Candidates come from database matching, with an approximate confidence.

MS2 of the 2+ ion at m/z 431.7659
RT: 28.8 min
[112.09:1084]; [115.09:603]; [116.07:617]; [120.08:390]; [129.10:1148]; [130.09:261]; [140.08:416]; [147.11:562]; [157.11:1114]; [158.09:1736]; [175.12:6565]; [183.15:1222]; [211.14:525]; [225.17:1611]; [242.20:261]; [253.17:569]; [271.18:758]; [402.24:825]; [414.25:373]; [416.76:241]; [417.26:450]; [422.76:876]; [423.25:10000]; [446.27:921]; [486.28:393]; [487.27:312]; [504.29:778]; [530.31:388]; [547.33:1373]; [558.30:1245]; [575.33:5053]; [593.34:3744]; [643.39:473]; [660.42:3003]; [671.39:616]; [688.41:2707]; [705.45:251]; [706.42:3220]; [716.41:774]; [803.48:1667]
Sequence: RIFSALR
How sure: 0.99
Not ruled out: none
PTMs: none
Formula: C39H67N13O9
Calculated monoisotopic mass: 861.5185 Da
Precursor neutral mass: 861.517 Da
What each peak is: 112.09 -> Imm-R-NH3, 120.08 -> Imm-F, 157.11 -> y1-H2O, 158.09 -> y1-NH3, 175.12 -> y1, 242.20 -> a2, 253.17 -> b2-NH3, 271.18 -> y2-NH3, 417.26 -> b3, 422.76 -> precursor-H2O++, 423.25 -> precursor-NH3++, 446.27 -> y4, 486.28 -> b4-H2O, 487.27 -> b4-NH3, 504.29 -> b4, 547.33 -> a5, 558.30 -> b5-NH3, 575.33 -> b5, 593.34 -> y5, 660.42 -> a6, 671.39 -> b6-NH3, 688.41 -> b6, 706.42 -> y6

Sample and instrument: Spectra were acquired by HCD fragmentation. The sample consists of synthetic peptides.